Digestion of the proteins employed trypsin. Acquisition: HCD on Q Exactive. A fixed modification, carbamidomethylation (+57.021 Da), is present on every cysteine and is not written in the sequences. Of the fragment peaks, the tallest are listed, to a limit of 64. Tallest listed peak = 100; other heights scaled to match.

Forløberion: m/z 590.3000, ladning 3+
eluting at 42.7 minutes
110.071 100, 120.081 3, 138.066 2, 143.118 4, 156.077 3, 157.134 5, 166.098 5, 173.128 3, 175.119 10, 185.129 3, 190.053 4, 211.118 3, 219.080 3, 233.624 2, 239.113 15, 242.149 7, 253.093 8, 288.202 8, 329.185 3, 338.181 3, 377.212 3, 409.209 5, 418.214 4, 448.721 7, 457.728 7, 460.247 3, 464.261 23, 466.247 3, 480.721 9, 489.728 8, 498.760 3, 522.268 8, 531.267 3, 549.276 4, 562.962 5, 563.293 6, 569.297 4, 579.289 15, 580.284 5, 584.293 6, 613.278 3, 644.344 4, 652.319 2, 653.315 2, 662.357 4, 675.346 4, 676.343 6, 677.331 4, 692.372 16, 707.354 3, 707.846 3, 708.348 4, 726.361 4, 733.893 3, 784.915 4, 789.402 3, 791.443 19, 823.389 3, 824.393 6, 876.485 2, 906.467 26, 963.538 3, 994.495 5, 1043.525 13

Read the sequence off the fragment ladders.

Precursor record: m/z 590.3000 | charge 3+ | neutral mass 1767.878 Da.

Take water plus a proton (19.018) as the start and read the y series from the C-terminus:
y1 175.119: +156.101 = R
y? 464.261: +289.142 = residues left unassigned
y? 579.289: +115.028 = D
y? 692.372: +113.083 = L/I
y? 791.443: +99.071 = V
y? 906.467: +115.024 = D
y? 1043.525: +137.058 = H
Difference between MH+ and the last y ion: 725.36 = residues left unassigned

b ladder, starting at 1.007 for a proton, read from the N-terminus:
b2 239.113: +238.106 = tentatively H + T, order unknown
b3 338.181: +99.068 = V
b4 466.247: +128.066 = Q
b5 613.278: +147.031 = M(+15.99)
b6 726.361: +113.083 = L/I

Combined: {238.106}VQM(ox)LHDVLD{289.142}R. These steps give only the mass of each gap. L = Leu or Ile.

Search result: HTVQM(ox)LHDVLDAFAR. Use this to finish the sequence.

238.106 = HT (calculated 238.107)
289.142 = AFA (calculated 289.143)
The peptide's calculated mass is 1767.873 Da.

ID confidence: very high, 99%
Ions assigned: 110.07 imm. H; 120.08 imm. F; 175.12 y1; 211.12 a2; 233.62 b4++; 239.11 b2; 253.09 int(HD); 338.18 b3; 464.26 y4; 466.25 b4; 480.72 b8-H2O++; 489.73 b8++; 522.27 y9++; 549.28 b5-CH4SO; 579.29 y5; 584.29 p-H2O+++; 613.28 b5; 652.32 y11++; 653.32 b11++; 662.36 b6-CH4SO; 675.35 y6-NH3; 692.37 y6; 707.35 y12-H2O++; 707.85 y12-NH3++; 708.35 b6-H2O; 726.36 b6; 791.44 y7; 906.47 y8; 1043.53 y9